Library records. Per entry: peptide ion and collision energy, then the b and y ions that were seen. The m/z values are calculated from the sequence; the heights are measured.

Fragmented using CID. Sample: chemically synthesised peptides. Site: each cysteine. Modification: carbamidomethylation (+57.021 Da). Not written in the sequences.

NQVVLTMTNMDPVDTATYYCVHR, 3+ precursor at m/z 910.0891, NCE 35
312.178 21 y2
342.177 148 b3
411.246 10 y3
441.246 110 b4
449.205 10 y6^2
535.248 3 y8^2
554.330 81 b5
571.277 38 y4
585.772 13 y9^2
643.285 27 y10^2
655.377 110 b6
692.819 19 y11^2
734.340 64 y5
741.346 204 y12^2
786.418 126 b7
798.859 285 y13^2
864.379 220 y14^2
887.466 141 b8
897.404 94 y6
921.401 161 y15^2
971.925 853 y16^2
998.451 56 y7
1001.508 39 b9
1037.445 568 y17^2
1069.488 6 y8
1087.969 843 y18^2
1132.549 85 b10
1144.511 999 y19^2
1170.536 57 y9
1194.045 772 y20^2
1247.576 54 b11
1277.574 7 b22^2
1285.563 15 y10
1307.609 3 y22^2
1481.684 42 y12
1558.724 5 b14
1596.711 5 y13

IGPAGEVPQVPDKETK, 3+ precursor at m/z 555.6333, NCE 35
171.113 21 b2
189.105 1 y3^2
248.160 127 y2
253.153 27 y4^2
268.166 21 b3
339.203 93 b4
359.193 38 y6^2
377.203 2 y3
396.224 31 b5
472.756 3 y8^2
505.298 9 y4
521.282 152 y9^2
525.267 35 b6
570.817 137 y10^2
620.325 5 y5
624.335 172 b7
635.338 152 y11^2
644.848 1 b13^2
663.849 999 y12^2
699.367 261 y13^2
709.370 258 b14^2
717.378 103 y6
721.388 4 b8
747.894 658 y14^2
759.894 7 b15^2
776.404 898 y15^2
816.446 11 y7
849.446 34 b9
944.505 1 y8
948.515 28 b10
1041.557 9 y9
1140.626 2 y10
1160.595 6 b12
1269.668 1 y11

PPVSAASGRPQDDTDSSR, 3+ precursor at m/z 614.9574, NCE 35
175.095 14 y3^2
175.119 14 y1
195.113 15 b2
232.609 2 y4^2
262.151 5 y2
283.132 11 y5^2
294.181 48 b3
340.646 2 y6^2
349.183 365 y3
381.213 45 b4
398.159 7 y7^2
412.225 78 b9^2
452.250 37 b5
462.189 4 y8^2
464.210 17 y4
510.715 64 y9^2
523.287 33 b6
524.780 32 b11^2
565.258 231 y5
610.320 28 b7
639.807 282 b13^2
660.792 211 y12^2
667.341 7 b8
680.285 155 y6
696.311 418 y13^2
731.829 308 y14^2
747.845 663 b15^2
775.346 999 y15^2
791.361 17 b16^2
823.442 15 b9
824.880 444 y16^2
834.877 36 b17^2
873.406 656 y17^2
920.495 2 b10
923.370 7 y8
1020.423 60 y9
1048.553 2 b11

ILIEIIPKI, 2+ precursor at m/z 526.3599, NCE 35
227.175 323 b2
260.197 60 y2
340.259 194 b3
357.250 842 y3
413.276 360 y7^2
460.813 388 b8^2
469.302 449 b4
470.334 575 y4
582.386 432 b5
583.418 256 y5
695.470 814 b6
712.460 336 y6
792.523 66 b7
825.544 999 y7
920.618 163 b8
938.628 79 y8

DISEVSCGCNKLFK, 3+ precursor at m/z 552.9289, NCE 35
204.136 3 y3^2
229.118 74 b2
268.184 2 y4^2
294.181 3 y2
316.150 14 b3
325.205 3 y5^2
405.221 5 y6^2
407.265 12 y3
513.747 13 y8^2
535.360 93 y4
544.261 107 b5
557.263 8 y9^2
606.797 66 y10^2
631.293 15 b6
649.403 7 y5
671.318 74 y11^2
682.303 7 b12^2
714.834 999 y12^2
755.837 9 b13^2
771.376 14 y13^2
791.324 7 b7
809.434 3 y6
848.345 3 b8
866.455 3 y7
1008.376 4 b9
1250.514 1 b11

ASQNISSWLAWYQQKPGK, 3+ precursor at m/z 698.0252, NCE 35
204.134 1 y2
215.145 1 y4^2
279.174 2 y5^2
287.135 5 b3
301.187 17 y3
343.203 2 y6^2
401.178 20 b4
424.735 15 y7^2
429.282 4 y4
514.262 100 b5
517.775 12 y8^2
553.293 10 y9^2
557.341 6 y5
601.294 13 b6
609.835 23 y10^2
685.399 16 y6
688.326 5 b7
702.875 11 y11^2
746.391 95 y12^2
789.907 999 y13^2
846.449 224 y14^2
848.462 17 y7
874.405 6 b8
896.444 3 b15^2
973.481 6 b17^2
987.489 2 b9
1034.542 4 y8
1058.526 4 b10
1105.579 3 y9
1218.663 1 y10
1244.606 2 b11
1535.728 1 b13
1663.786 1 b14

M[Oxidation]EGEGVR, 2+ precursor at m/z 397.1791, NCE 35
175.119 271 y1
259.140 230 y5^2
274.187 105 y2
277.085 353 b2
323.661 40 y6^2
331.209 389 y3
334.107 64 b3
460.251 204 y4
463.149 163 b4
517.273 999 y5
520.171 10 b5
619.239 33 b6
646.315 116 y6